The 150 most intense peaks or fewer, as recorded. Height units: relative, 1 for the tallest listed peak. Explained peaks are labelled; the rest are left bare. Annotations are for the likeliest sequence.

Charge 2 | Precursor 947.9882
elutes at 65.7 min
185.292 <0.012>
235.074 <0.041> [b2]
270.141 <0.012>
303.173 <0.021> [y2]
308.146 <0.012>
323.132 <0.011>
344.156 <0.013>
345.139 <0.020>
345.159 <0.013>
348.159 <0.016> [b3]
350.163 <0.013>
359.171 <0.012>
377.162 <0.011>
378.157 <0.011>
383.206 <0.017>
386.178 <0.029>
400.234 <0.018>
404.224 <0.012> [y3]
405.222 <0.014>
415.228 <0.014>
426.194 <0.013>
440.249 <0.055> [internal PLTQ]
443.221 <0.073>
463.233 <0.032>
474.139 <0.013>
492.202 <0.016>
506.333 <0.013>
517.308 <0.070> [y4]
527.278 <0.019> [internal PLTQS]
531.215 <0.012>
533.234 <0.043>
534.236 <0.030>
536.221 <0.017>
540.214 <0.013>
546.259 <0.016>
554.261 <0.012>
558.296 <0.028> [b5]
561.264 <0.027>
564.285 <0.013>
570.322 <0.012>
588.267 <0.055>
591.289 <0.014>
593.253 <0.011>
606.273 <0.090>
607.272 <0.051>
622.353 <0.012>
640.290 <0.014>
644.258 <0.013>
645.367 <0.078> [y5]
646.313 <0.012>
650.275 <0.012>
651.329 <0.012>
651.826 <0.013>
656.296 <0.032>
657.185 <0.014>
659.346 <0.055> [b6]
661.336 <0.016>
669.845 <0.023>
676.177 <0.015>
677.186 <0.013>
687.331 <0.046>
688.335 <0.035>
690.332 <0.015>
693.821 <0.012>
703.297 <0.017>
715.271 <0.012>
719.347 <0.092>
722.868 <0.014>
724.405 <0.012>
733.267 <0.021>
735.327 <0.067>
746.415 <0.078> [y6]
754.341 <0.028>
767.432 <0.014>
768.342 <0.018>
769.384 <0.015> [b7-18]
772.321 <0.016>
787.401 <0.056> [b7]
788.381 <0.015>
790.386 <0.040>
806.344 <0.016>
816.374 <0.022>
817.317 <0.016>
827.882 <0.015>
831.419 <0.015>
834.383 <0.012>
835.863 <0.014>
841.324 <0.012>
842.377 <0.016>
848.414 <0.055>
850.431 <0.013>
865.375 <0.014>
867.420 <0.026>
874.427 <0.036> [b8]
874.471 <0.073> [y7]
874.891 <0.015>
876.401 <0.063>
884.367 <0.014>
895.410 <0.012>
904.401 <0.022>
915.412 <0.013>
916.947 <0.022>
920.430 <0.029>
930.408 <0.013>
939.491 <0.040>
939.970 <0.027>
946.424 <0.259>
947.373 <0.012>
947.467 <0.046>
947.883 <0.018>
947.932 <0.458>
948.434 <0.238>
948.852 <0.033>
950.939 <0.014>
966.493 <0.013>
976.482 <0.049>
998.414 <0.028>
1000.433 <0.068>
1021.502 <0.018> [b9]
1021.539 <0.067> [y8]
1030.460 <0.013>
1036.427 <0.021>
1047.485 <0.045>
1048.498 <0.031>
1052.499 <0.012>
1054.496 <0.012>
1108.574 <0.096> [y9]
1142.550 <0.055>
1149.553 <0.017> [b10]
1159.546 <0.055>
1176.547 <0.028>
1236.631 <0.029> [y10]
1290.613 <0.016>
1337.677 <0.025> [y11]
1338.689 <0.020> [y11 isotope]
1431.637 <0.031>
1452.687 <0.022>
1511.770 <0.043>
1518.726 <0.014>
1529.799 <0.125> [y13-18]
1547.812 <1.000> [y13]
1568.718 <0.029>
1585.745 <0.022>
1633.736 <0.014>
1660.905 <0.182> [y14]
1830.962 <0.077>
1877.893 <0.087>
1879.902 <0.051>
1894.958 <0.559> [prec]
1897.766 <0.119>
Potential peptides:
1) SM(ox)IPLTQSFQTQLTQR (99%)
PTMs: oxidation on M2
Error: -0.0 ppm
Cleavages seen: 12 of 15
Measured neutral mass: 1893.962 Da
Residues whose order the peaks leave open: S1-M2, P4-L5, Q15-R16
Further peaks fit a co-eluting peptide: TQNVYELQEAGAQGVC(cam)K (2+, m/z 947.95): b3 344.156, b4 443.221, y4 463.233, y5 591.289, y7 719.347, b6 735.327, y8 790.386, b7 848.414, y10 1047.485, b10 1176.547

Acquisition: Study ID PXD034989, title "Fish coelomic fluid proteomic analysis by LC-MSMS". Digestion enzyme: trypsin. What were the spectra measured on? timsTOF Pro.